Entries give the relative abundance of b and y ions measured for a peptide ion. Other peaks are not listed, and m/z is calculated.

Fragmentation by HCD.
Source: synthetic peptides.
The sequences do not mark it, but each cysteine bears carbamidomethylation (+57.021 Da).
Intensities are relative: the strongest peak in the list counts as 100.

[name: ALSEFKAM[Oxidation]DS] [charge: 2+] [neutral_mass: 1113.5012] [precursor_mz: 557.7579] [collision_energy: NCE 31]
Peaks
[106.050, 4] y1 | [185.128, 59] b2 | [221.077, 9] y2 | [272.160, 10] b3 | [368.112, 7] y3
[439.149, 4] y4 | [465.697, 4] y8^2 | [567.244, 26] y5 | [714.313, 55] y6 | [843.355, 19] y7
[930.387, 100] y8

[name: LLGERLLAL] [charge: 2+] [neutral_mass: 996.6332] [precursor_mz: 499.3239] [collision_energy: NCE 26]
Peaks
[132.102, 16] y1 | [203.139, 24] y2 | [227.175, 32] b2 | [284.197, 2] b3 | [341.716, 2] b6^2
[398.258, 3] b7^2 | [433.777, 4] b8^2 | [442.782, 4] y8^2 | [569.341, 4] b5 | [585.408, 3] y5
[682.425, 7] b6 | [714.451, 3] y6 | [771.472, 100] y7 | [795.509, 20] b7 | [866.546, 16] b8
[884.556, 16] y8

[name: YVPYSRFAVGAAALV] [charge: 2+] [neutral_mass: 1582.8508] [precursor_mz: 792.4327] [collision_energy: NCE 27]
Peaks
[118.086, 4] y1 | [231.170, 88] y2 | [263.139, 82] b2 | [302.207, 13] y3 | [360.192, 4] b3
[373.245, 10] y4 | [501.303, 9] y6 | [542.285, 4] b9^2 | [570.795, 9] b10^2 | [600.372, 11] y7
[606.314, 51] b11^2 | [641.833, 87] b12^2 | [661.367, 94] y13^2 | [677.351, 66] b13^2 | [733.893, 7] b14^2
[766.388, 6] b6 | [913.457, 6] b7 | [974.578, 5] y10 | [984.494, 23] b8 | [1061.610, 13] y11
[1083.562, 46] b9 | [1140.584, 8] b10 | [1211.621, 29] b11 | [1224.674, 9] y12 | [1282.658, 29] b12
[1321.726, 100] y13 | [1353.695, 80] b13

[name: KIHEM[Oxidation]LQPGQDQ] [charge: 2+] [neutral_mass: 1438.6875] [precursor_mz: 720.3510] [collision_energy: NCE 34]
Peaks
[147.076, 31] y1 | [242.186, 2] b2 | [262.103, 35] y2 | [379.245, 10] b3 | [390.162, 5] y3
[447.183, 5] y4 | [448.737, 8] b7^2 | [508.288, 7] b4 | [525.774, 4] b9^2 | [544.236, 100] y5
[589.803, 4] b10^2 | [647.316, 3] b11^2 | [656.304, 4] y11^2 | [672.295, 3] y6 | [768.407, 13] b6
[896.466, 58] b7 | [1050.540, 6] b9 | [1178.599, 5] b10 | [1198.516, 2] y10 | [1293.626, 3] b11

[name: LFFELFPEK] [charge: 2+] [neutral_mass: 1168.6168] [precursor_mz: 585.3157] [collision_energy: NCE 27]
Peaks
[147.113, 2] y1 | [261.160, 30] b2 | [276.155, 1] y2 | [373.208, 29] y3 | [408.228, 3] b3
[455.239, 7] y7^2 | [520.277, 14] y4 | [528.774, 3] y8^2 | [537.271, 4] b4 | [633.361, 15] y5
[650.355, 2] b5 | [762.403, 19] y6 | [909.472, 100] y7 | [1056.540, 17] y8